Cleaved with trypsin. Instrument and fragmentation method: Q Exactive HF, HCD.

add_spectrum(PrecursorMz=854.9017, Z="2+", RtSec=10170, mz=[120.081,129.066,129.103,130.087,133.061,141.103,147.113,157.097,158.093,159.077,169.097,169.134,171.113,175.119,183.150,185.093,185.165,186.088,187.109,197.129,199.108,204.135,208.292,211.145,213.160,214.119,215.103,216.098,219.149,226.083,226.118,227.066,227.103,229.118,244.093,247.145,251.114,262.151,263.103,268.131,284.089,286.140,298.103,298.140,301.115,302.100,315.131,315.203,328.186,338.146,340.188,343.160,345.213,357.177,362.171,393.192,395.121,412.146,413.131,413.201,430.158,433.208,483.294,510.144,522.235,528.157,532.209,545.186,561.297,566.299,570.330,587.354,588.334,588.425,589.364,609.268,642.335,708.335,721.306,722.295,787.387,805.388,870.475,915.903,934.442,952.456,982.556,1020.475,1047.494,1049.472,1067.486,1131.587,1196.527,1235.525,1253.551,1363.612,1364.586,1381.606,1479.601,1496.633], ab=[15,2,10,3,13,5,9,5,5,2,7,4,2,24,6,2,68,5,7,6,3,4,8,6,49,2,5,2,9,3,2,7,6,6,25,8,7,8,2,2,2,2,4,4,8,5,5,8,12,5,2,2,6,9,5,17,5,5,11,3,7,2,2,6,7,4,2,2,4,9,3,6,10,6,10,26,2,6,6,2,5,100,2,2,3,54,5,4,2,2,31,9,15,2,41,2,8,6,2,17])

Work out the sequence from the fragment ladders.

The precursor, m/z 854.9017 with charge state 2+, has neutral mass 1707.789 Da.

From a start of water plus a proton (19.018), the y ions read from the C-terminal end:
y1 175.119: +156.101 = R
y2 262.151: +87.032 = S
y3 393.192: +131.041 = M
y4 522.235: +129.043 = E
y5 609.268: +87.033 = S
y6 708.335: +99.067 = V
y7 805.388: +97.053 = P
y8 952.456: +147.068 = F
y9 1067.486: +115.030 = D
y10 1196.527: +129.041 = E
y11 1253.551: +57.024 = G
y12 1381.606: +128.055 = Q
y13 1496.633: +115.027 = D
Beyond the last y ion, up to the whole peptide (MH+): 212.16 = a gap that fits L/I + V (order open)

b series, N-terminal end first, starting from the mass of a proton (1.007):
b2 213.160: +212.153 = a gap that fits L/I + V (order open)
b3 328.186: +115.026 = D

That gives <gap 212.153>DQGEDFPVSEMSR; these steps do not settle the rest.

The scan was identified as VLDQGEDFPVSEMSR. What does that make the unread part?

212.153: VL, 212.152 by calculation
Whole peptide: calculated 1707.777 Da, measured 1707.789.

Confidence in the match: 99%
Labelled peaks: 175.119 is y1 +R, 262.151 is y2 +S, 393.192 is y3 +M, 522.235 is y4 +E, 609.268 is y5 +S, 708.335 is y6 +V, 805.388 is y7 +P, 952.456 is y8 +F, 1067.486 is y9 +D, 1196.527 is y10 +E, 1253.551 is y11 +G, 1381.606 is y12 +Q, 1496.633 is y13 +D, 213.160 is b2 +VL, 328.186 is b3 +D, 158.093 is y1-NH3, 934.442 is y8-H2O, 1049.472 is y9-H2O, 1364.586 is y12-NH3, 1479.601 is y13-NH3, 185.165 is a2, 169.097 is internal VS-H2O, 169.134 is internal PV-CO, 186.088 is internal QG, 187.109 is internal VS, 197.129 is internal PV, 216.098 is internal DQ-CO, 229.118 is internal LD, 244.093 is internal DQ, 263.103 is internal DF, 284.089 is internal GED-H2O, 301.115 is internal DQG, 302.100 is internal GED, 315.131 is internal QGE, 357.177 is internal LDQ, 413.201 is internal PVSE, 430.158 is internal DQGE, 120.081 is imm. F